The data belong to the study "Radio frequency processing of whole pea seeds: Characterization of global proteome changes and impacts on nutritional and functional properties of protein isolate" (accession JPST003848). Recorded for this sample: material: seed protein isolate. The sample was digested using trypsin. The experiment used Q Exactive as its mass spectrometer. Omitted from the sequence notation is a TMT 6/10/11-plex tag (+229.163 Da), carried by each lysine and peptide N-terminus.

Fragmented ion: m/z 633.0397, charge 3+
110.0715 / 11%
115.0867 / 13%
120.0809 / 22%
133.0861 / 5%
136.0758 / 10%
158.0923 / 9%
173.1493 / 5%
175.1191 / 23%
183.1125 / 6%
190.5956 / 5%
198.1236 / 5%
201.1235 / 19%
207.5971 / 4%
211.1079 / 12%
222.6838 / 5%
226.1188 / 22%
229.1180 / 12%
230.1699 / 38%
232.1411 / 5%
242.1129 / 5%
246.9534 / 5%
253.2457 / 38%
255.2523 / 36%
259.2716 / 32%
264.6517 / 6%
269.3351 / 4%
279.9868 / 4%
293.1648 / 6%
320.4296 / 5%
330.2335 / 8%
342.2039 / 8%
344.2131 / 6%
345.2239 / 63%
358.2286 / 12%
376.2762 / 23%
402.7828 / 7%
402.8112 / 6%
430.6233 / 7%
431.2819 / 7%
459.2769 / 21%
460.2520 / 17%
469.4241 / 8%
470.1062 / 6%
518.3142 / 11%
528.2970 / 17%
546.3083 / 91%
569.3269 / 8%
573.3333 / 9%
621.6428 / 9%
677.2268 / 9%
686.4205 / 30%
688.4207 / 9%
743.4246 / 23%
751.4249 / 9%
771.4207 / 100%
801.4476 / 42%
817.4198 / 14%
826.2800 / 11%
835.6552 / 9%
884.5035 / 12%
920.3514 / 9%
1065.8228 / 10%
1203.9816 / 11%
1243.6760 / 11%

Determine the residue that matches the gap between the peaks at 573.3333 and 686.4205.
Gap of 113.0872 observed, consistent with residue mass 113.0841 for leucine or isoleucine (L/I).

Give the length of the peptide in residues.
It contains 15 residues.

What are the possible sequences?
QTSPQIIVDLLDIGR
Chance of being right: 0.99
Alternative assignments: none

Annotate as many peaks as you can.
175.1191 y1; 232.1411 y2; 345.2239 y3; 460.2520 y4; 573.3333 y5; 686.4205 y6; 801.4476 y7; 358.2286 b1; 459.2769 b2; 546.3083 b3; 771.4207 b5; 884.5035 b6; 158.0923 y1-NH3; 528.2970 b3-H2O; 330.2335 a1; 431.2819 a2; 518.3142 a3; 743.4246 a5; 198.1236 int PQ-CO; 201.1235 int DL-CO; 226.1188 int PQ; 229.1180 int DL; 342.2039 int DLL; 230.1699 intact tag

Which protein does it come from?
Peroxisomal fatty acid beta-oxidation multifunctional protein mfp2 (KIW84_014301, A0A9D5GZ09, Pisum sativum), residues 464 to 478.

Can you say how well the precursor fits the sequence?
m/z calculated: 633.0367. Resulting error: +4.7 ppm.

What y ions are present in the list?
y1, y2, y3, y4, y5, y6 and y7.

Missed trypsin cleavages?
None present.